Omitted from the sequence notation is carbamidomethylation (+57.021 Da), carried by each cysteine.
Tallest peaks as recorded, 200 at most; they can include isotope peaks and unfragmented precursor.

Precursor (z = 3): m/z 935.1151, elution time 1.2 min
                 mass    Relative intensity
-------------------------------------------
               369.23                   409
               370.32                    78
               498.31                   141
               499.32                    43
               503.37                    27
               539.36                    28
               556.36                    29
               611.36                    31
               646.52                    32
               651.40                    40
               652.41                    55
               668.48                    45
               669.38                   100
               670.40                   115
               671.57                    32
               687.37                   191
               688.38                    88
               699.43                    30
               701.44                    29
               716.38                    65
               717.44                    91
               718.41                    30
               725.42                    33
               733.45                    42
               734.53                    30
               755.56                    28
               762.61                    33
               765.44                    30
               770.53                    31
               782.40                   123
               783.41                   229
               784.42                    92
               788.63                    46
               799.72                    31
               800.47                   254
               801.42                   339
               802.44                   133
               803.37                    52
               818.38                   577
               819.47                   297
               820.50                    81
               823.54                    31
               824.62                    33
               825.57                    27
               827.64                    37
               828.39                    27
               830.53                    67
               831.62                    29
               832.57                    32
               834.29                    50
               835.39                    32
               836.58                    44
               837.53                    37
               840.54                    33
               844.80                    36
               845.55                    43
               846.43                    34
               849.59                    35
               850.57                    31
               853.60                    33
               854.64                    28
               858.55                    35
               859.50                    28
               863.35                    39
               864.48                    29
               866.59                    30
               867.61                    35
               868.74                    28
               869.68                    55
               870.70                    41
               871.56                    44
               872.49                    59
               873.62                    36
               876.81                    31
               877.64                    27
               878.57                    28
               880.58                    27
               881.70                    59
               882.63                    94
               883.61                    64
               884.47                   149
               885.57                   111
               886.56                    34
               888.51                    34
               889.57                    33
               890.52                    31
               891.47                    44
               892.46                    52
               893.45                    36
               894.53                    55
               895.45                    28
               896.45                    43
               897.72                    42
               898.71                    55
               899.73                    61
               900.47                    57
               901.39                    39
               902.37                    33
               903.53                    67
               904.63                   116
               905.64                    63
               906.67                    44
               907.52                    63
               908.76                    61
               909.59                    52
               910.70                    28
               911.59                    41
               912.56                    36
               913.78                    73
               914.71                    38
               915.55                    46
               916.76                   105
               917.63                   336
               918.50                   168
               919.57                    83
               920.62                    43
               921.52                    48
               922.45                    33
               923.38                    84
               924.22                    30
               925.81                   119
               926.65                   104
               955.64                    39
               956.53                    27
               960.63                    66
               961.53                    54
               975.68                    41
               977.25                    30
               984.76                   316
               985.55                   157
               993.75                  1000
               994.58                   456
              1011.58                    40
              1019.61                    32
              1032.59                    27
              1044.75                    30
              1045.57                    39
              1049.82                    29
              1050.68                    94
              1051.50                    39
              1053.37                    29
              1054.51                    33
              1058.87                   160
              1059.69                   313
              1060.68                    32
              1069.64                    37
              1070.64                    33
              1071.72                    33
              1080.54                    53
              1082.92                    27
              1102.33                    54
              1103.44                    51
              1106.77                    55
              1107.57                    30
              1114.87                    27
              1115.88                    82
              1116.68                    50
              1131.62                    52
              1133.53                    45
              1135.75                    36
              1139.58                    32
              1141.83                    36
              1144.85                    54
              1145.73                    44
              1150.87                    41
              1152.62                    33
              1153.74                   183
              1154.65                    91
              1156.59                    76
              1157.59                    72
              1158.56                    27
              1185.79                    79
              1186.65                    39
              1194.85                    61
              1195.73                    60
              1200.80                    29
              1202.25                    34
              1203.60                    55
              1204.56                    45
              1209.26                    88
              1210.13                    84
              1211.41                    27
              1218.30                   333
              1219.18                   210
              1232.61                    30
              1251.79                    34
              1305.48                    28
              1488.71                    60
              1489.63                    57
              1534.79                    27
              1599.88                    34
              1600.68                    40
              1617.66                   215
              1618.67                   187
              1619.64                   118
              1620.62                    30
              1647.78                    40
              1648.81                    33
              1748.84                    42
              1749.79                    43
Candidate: NSTLSALMPSETSSQISNATN(deam)GIEPPR (0.85) or something else (0.15)
Mods: deamidation on N21
Chemical formula: C115H191N33O46S
Calculated monoisotopic mass: 2802.3342 Da
Share of listed intensity explained: 36%
Peak annotations:
- 369.23: y3
- 370.32: y3 13C
- 498.31: y4
- 499.32: y4 13C
- 611.36: y5
- 669.38: b7-H2O
- 670.40: b7-NH3
- 671.57: b7-NH3 13C
- 687.37: b7
- 688.38: b7 13C
- 783.41: y7
- 784.42: y7 13C
- 800.47: b8-H2O
- 801.42: b8-NH3
- 802.44: b8-NH3 13C
- 818.38: b8
- 819.47: b8 13C
- 884.47: y8
- 915.55: b9
- 993.75: y19^2
- 1058.87: y20^2
- 1115.88: y21^2
- 1131.62: b11
- 1153.74: b23^2
- 1156.59: y11
- 1209.26: b24-H2O^2
- 1218.30: b24^2
- 1232.61: b12
- 1534.79: b15
- 1647.78: b16
- 1648.81: b16 13C

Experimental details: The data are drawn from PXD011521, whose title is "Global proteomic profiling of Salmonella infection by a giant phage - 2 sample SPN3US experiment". Proteolysis was carried out with trypsin. Acquisition was done on LTQ Orbitrap Velos. The fragment scans are low resolution (about ±0.5 m/z).